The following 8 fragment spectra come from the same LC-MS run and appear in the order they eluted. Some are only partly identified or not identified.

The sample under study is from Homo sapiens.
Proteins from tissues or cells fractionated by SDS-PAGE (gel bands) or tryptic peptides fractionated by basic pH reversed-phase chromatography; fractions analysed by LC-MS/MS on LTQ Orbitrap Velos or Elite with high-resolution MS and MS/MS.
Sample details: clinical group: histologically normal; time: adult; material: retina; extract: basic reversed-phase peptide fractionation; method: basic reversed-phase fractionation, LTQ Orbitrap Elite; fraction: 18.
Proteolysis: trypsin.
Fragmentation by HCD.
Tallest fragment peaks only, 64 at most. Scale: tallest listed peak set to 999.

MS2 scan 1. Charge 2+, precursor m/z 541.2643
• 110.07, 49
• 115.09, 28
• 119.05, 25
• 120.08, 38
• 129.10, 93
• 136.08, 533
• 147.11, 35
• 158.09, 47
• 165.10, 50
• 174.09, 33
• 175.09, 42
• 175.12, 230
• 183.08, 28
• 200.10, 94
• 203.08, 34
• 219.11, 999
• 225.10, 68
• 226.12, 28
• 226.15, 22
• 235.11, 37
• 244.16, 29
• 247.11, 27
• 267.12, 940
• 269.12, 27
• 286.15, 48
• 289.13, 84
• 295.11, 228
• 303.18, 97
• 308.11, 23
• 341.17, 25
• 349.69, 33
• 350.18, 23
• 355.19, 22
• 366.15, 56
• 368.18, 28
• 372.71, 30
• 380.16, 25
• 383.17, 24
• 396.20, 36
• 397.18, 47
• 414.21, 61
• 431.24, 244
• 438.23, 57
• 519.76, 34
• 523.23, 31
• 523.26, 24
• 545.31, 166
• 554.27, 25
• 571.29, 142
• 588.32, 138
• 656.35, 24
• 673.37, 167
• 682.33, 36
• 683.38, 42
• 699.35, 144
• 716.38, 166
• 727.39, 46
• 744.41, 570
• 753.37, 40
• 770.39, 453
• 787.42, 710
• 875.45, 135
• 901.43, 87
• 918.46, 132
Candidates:
* YMAQR[Deamidated]QQR 55%
* YMAQRQ[Deamidated]QR 45%
Precursor neutral mass: 1080.514 Da
Ions assigned (best match):
267.12,a2
787.42,y6
136.08,imm. Y
770.39,y6-NH3
431.24,y3
175.12,y1
295.11,b2
716.38,y5
699.35,y5-NH3
571.29,y4-NH3
588.32,y4
918.46,y7
303.18,y2
200.10,internal-AQ
901.43,y7-NH3
414.21,y3-NH3
366.15,b3
286.15,y2-NH3
158.09,y1-NH3
175.09,internal-MA-CO
203.08,internal-MA
350.18,y5-NH3^2+

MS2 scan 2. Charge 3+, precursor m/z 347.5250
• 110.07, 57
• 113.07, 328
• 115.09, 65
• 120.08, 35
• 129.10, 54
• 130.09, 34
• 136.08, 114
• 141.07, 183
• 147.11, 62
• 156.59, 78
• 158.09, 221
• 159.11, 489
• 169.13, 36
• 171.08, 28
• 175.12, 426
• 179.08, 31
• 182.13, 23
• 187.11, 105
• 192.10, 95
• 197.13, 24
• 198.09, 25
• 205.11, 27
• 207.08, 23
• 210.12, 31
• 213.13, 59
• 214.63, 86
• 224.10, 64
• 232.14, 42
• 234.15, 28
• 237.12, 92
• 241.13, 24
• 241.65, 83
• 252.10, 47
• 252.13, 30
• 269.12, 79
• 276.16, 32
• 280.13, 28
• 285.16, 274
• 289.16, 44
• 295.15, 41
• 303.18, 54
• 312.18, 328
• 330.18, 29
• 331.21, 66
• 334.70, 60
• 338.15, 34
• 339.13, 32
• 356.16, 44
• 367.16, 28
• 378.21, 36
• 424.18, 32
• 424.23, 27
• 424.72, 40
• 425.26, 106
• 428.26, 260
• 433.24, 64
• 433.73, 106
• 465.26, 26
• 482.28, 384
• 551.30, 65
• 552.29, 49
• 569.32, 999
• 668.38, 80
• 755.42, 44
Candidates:
* RQ[Deamidated]SVSGLHR 90%
* R[Deamidated]QSVSGLHR 5%
Elemental formula: C42H73N17O14 | Mass error: +0.8 ppm | Precursor neutral mass: 1039.553 Da
Ions assigned (best match):
569.32,y5
159.11,internal-SV-CO
175.12,y1
482.28,y4
312.18,y2
285.16,y5^2+
158.09,y1-NH3
425.26,y3
433.73,b8^2+
187.11,internal-SV
241.65,y4^2+
668.38,y6
269.12,b2-NH3
156.59,y2^2+
551.30,y5-H2O
334.70,y6^2+
213.13,y3^2+
110.07,imm. H
552.29,y5-NH3
755.42,y7
356.16,b3-NH3
295.15,y2-NH3
424.72,b8-H2O^2+
378.21,y7^2+
276.16,y5-H2O^2+
465.26,y4-NH3

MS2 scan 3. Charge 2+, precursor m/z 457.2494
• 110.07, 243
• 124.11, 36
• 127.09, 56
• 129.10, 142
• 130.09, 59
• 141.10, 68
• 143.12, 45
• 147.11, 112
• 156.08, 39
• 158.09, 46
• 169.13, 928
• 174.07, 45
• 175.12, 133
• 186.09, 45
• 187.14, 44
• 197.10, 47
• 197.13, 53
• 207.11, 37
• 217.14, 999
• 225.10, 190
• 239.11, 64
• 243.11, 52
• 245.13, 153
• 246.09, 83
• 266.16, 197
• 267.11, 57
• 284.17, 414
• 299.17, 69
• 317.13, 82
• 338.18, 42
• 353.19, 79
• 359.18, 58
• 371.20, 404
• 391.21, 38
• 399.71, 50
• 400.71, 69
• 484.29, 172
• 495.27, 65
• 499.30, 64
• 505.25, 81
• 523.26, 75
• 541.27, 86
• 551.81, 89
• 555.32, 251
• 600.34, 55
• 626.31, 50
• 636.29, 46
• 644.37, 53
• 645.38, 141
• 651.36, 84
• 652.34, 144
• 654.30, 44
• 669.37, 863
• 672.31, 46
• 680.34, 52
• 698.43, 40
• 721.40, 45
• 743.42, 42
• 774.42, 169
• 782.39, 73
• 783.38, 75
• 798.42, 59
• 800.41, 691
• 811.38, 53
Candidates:
* IMNALSHK 99%
Elemental formula: C39H68N12O11S | Mass error: -1.0 ppm | Precursor neutral mass: 912.484 Da
Ions assigned:
217.14,a2
669.37,y6
800.41,y7
284.17,y2
371.20,y3
555.32,y5
110.07,imm. H
266.16,y2-H2O
225.10,internal-SH
484.29,y4
245.13,b2
652.34,y6-NH3
129.10,y1-H2O
147.11,y1
651.36,y6-H2O
246.09,internal-MN
317.13,internal-MNA
353.19,y3-H2O
783.38,y7-NH3
782.39,y7-H2O
299.17,internal-NAL
400.71,y7^2+
130.09,y1-NH3
359.18,b3
197.10,internal-SH-CO
158.09,internal-NA-CO
186.09,internal-NA
338.18,internal-LSH

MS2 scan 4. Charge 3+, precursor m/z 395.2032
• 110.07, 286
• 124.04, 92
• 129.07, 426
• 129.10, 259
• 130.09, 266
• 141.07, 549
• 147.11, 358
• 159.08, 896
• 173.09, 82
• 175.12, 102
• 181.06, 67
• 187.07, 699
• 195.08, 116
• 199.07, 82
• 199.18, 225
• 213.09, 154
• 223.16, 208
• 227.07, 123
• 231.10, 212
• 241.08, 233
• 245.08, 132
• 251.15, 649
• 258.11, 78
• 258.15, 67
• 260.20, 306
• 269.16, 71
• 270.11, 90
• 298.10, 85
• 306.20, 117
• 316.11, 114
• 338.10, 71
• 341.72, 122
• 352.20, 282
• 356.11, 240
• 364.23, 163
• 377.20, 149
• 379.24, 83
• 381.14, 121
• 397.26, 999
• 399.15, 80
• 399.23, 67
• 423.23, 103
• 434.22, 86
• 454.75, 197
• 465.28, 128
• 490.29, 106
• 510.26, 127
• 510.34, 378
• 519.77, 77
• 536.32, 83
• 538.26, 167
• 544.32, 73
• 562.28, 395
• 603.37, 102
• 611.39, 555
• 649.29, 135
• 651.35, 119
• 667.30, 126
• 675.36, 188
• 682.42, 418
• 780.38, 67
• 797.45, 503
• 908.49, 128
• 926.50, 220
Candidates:
* AGEQ[Deamidated]DATIHLK 99%
Elemental formula: C50H82N14O19 | Mass error: -0.2 ppm | Precursor neutral mass: 1182.588 Da
Ions assigned:
397.26,y3
611.39,y5
797.45,y7
129.07,b2
682.42,y6
510.34,y4
147.11,y1
260.20,y2
110.07,imm. H
352.20,internal-TIH
130.09,y1-NH3
129.10,y1-H2O
926.50,y8
454.75,y8-H2O^2+
364.23,internal-IHL
908.49,y8-H2O
465.28,internal-TIHL
341.72,y6^2+
306.20,y5^2+
316.11,internal-GEQ[Deamidated]
423.23,internal-ATIH
298.10,internal-GEQ[Deamidated]-H2O
379.24,y3-H2O
258.11,b3
399.23,y7^2+

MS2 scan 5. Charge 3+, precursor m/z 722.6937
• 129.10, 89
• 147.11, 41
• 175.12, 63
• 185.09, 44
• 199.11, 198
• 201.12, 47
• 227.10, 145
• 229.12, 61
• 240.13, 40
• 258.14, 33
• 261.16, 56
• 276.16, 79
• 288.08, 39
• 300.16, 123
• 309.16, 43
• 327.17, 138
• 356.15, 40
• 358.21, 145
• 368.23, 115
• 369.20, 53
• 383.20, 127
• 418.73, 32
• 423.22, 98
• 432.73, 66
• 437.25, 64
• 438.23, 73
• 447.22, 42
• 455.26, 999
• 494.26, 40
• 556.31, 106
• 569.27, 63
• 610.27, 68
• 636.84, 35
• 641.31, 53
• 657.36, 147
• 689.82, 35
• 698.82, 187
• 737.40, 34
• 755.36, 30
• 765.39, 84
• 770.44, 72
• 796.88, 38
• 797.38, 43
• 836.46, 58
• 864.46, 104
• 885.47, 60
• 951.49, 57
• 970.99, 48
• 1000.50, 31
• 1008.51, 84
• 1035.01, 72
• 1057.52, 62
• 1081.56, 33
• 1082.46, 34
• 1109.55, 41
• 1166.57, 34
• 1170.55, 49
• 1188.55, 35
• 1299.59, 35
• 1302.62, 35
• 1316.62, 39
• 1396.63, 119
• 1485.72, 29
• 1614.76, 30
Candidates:
* PEEGRPVVSGTGN[Deamidated]DITTPPNK 99%
Elemental formula: C91H148N26O35 | Mass error: -0.4 ppm | Precursor neutral mass: 2165.059 Da
Ions assigned:
455.26,y4
199.11,a2
698.82,b14^2+
657.36,y6
227.10,b2
358.21,y3
383.20,b7^2+
300.16,internal-TTP
1396.63,b14
556.31,y5
864.46,b8
129.10,y1-H2O
1008.51,b10
765.39,b7
438.23,y4-NH3
770.44,y7
1035.01,y20^2+
432.73,b8^2+
437.25,y4-H2O
569.27,b5
1057.52,y10
229.12,internal-DI
885.47,y8
836.46,a8
951.49,b9
261.16,y2
641.31,b13^2+
201.12,internal-DI-CO
309.16,internal-PPN
797.38,b16-H2O^2+ isotope
147.11,y1
1109.55,b11
356.15,b3
288.08,internal-GN[Deamidated]D
796.88,b16-H2O^2+
1302.62,y13
689.82,b14-H2O^2+
1166.57,b12
737.40,a7
1081.56,a11
1000.50,y9
755.36,b15^2+

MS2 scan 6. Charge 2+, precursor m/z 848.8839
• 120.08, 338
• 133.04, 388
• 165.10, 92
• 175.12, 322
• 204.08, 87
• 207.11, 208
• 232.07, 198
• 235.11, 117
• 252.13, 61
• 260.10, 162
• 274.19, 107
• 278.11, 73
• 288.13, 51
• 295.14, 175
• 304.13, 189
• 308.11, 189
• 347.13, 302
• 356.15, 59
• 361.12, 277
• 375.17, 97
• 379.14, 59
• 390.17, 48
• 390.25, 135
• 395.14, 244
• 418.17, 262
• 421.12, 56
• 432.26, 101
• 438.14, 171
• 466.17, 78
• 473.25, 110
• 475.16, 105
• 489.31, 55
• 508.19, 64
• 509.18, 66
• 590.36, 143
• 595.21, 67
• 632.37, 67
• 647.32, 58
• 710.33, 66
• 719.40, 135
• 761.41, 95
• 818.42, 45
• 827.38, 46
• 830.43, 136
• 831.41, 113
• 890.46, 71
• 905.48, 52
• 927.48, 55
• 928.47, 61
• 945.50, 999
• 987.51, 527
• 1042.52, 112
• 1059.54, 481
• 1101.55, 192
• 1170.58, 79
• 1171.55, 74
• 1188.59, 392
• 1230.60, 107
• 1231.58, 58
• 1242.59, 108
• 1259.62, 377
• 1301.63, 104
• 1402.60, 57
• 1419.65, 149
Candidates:
* [Carbamyl]-SFC[Carbamidomethyl]AENPEETVSKR 99%
Elemental formula: C69H109N21O27S | Mass error: +0.6 ppm | Precursor neutral mass: 1695.753 Da
Ions assigned:
945.50,y8
1059.54,y9
1188.59,y10
133.04,imm. C(cam)
1259.62,y11
120.08,imm. F
175.12,y1
361.12,internal-C[Carbamidomethyl]AE
232.07,internal-C[Carbamidomethyl]A
308.11,internal-FC[Carbamidomethyl]
438.14,b3
260.10,b2-H2O
1419.65,y12
590.36,y5
719.40,y6
390.25,y3
831.41,y7-NH3
1042.52,y9-NH3
473.25,y8^2+
1242.59,y11-NH3
475.16,internal-C[Carbamidomethyl]AEN
204.08,internal-C[Carbamidomethyl]A-CO
1170.58,y10-H2O
1171.55,y10-NH3
278.11,b2
509.18,b4
710.33,y12^2+
508.19,internal-FC[Carbamidomethyl]AE
928.47,y8-NH3
379.14,internal-FC[Carbamidomethyl]A
356.15,internal-PEE
927.48,y8-H2O
489.31,y4

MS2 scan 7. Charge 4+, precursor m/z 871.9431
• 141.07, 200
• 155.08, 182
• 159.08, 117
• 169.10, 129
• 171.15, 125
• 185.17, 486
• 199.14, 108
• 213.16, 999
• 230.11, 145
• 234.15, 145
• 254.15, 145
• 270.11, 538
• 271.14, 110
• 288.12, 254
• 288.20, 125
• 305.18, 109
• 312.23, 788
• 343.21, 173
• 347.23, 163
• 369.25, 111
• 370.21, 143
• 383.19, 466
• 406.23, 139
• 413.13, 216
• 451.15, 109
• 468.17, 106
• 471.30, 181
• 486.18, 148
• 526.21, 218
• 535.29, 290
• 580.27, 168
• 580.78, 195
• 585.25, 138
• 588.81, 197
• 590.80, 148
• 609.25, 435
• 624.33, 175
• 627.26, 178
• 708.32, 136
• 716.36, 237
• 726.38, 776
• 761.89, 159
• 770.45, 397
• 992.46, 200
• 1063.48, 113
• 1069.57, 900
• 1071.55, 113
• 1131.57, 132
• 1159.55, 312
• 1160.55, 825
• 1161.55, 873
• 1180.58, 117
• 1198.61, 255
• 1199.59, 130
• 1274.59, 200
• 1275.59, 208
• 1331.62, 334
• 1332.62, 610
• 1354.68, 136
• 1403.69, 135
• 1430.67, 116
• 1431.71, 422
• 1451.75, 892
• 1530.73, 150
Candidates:
* GTEVSEPSPPVRDPEGVTQAPGVEPSN[Deamidated]GLEKPAR 90%
Elemental formula: C148H238N42O55 | Mass error: +9.0 ppm | Precursor neutral mass: 3483.743 Da
Ions assigned:
1069.57,y10
1451.75,y14
726.38,y14^2+
270.11,b3-H2O
383.19,internal-PEGV
770.45,y7
535.29,y10^2+
1198.61,y11
288.12,b3
141.07,b2-H2O
471.30,y4
343.21,y3
761.89,y15^2+
590.80,y11-H2O^2+
254.15,internal-PGV
585.25,b6-H2O
1199.59,b24-H2O^2+
159.08,b2

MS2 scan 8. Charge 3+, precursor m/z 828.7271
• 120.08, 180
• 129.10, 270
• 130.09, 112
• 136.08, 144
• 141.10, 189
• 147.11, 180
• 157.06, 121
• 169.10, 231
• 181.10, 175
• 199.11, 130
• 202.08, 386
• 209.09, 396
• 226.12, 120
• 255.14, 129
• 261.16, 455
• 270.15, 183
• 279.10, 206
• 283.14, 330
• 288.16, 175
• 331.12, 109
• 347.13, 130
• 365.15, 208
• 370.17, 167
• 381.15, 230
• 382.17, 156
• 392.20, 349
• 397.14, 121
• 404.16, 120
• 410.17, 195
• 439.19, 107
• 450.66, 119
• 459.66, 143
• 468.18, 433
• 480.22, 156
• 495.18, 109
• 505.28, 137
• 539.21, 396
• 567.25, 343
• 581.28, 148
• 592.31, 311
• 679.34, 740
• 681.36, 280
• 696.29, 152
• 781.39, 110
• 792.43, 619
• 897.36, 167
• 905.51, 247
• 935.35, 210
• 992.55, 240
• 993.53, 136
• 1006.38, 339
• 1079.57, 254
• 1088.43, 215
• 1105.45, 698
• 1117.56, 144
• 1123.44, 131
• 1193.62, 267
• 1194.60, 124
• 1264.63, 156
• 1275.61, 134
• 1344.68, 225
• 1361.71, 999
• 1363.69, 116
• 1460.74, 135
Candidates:
* EPSNESN[Deamidated]GHAVPANSSLLSSLMNK 99%
Elemental formula: C102H166N30O40S | Mass error: -0.1 ppm | Precursor neutral mass: 2483.159 Da
Ions assigned:
1361.71,y13
679.34,y6
1105.45,b11-H2O
792.43,y7
261.16,y2
468.18,b9-H2O^2+
209.09,b2-H2O
539.21,b5-H2O
202.08,internal-SN
392.20,y3
1006.38,b10-H2O
283.14,internal-PAN
592.31,y5
681.36,y13^2+
129.10,y1-H2O
1193.62,y11
1079.57,y10
905.51,y8
992.55,y9
169.10,internal-PA
381.15,internal-N[Deamidated]GHA
1344.68,y13-NH3
935.35,b9-H2O
410.17,b4-H2O
141.10,internal-PA-CO
270.15,internal-SSL-H2O
147.11,y1
288.16,internal-SSL
370.17,internal-PANS
505.28,y4
199.11,a2
397.14,internal-SN[Deamidated]GH
130.09,y1-NH3
331.12,internal-SNE